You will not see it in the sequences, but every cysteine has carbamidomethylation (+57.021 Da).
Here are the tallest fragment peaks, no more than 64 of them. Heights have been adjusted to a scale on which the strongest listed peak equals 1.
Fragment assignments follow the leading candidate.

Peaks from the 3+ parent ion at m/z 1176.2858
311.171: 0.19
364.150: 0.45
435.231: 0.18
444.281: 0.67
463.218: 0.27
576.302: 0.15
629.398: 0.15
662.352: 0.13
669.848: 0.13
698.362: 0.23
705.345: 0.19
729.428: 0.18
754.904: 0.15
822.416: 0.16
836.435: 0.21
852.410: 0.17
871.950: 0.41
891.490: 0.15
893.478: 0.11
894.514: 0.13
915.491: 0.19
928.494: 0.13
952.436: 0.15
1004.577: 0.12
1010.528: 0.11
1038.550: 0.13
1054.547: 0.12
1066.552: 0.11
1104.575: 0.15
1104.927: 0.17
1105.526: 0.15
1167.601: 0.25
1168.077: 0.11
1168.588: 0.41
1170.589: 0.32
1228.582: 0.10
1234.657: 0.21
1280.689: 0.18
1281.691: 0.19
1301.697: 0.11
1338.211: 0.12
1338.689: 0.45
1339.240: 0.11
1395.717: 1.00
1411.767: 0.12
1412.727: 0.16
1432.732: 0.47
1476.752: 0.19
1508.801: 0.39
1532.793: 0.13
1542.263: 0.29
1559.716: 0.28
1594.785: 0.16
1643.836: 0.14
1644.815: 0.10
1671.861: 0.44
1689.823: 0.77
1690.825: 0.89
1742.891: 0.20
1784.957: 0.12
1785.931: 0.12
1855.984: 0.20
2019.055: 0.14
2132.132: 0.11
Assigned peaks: 444.28 (y4+) | 629.40 (y6+) | 894.51 (y8+) | 1054.55 (y9+) | 1168.59 (y10+) | 1338.69 (y12+) | 669.85 (y12++) | 1395.72 (y13+) | 698.36 (y13++) | 1508.80 (y14+) | 754.90 (y14++) | 1671.86 (y15+) | 836.44 (y15++) | 1784.96 (y16+) | 1338.21 (y24++) | 1411.77 (y25++) | 364.15 (b3+) | 463.22 (b4+) | 576.30 (b5+) | 705.35 (b6+) | 852.41 (b7+) | 1301.70 (b11+) | 1432.73 (b12+) | 1643.84 (b14+) | 822.42 (b14++) | 1742.89 (b15+) | 871.95 (b15++) | 1855.98 (b16+) | 928.49 (b16++) | 2019.06 (b17+) | 2132.13 (b18+) | 1104.58 (y20-H2O++) | 1280.69 (y23-H2O++) | 311.17 (int PNV)
Likeliest peptide: TDFVLEFPRPVMPNVIYIGGINCHQGKPLSK (prob. 0.99)
Modified residues: only the fixed ones | Elemental formula: C161H252N42O43S2 | Theoretical neutral mass: 3525.8265 Da | Cleavages seen: 18 of 30 | Residues whose order the peaks leave open: T1-F3, P8-V11, P13-N14, G20-I21, H24-Q25, G26-K27, P28-K31

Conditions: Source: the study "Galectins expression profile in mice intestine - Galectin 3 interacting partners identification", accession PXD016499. Species of origin: Mus musculus. Sample details: strain: C57BL/6; material: jejunum enterocytes. The proteins were cleaved with trypsin. Fragmented by HCD.